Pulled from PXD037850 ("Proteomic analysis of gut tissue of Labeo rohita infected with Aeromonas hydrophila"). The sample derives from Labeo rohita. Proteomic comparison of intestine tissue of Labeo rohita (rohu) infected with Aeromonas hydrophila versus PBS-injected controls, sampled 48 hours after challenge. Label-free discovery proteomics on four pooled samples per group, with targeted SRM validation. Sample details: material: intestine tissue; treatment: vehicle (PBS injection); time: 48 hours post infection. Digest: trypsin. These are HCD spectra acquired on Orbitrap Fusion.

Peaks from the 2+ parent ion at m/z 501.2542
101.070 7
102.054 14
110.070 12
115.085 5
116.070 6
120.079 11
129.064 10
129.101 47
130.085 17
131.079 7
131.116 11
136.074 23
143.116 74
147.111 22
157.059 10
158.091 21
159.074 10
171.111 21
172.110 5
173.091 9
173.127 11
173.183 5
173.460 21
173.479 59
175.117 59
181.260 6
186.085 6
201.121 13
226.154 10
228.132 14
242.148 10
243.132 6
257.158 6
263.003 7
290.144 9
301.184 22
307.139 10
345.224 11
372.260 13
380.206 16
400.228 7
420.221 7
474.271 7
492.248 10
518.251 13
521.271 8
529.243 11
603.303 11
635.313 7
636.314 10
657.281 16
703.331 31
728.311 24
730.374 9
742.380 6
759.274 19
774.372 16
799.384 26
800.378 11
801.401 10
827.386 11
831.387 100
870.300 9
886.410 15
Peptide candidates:
- [+42.0106]-AEREEAVR [99%]
Formula: C40H68N14O16
Bond coverage: 6 of 7
Observed mass: 1000.494 Da
Assignments: 102.054: E immonium; 158.091: y1-NH3; 175.117: y1; 257.158: y2-NH3; 345.224: y3; 380.206: y6^2; 474.271: y4; 492.248: p-H2O^2; 603.303: y5; 657.281: b5; 728.311: b6; 742.380: y6-NH3; 799.384: a7; 827.386: b7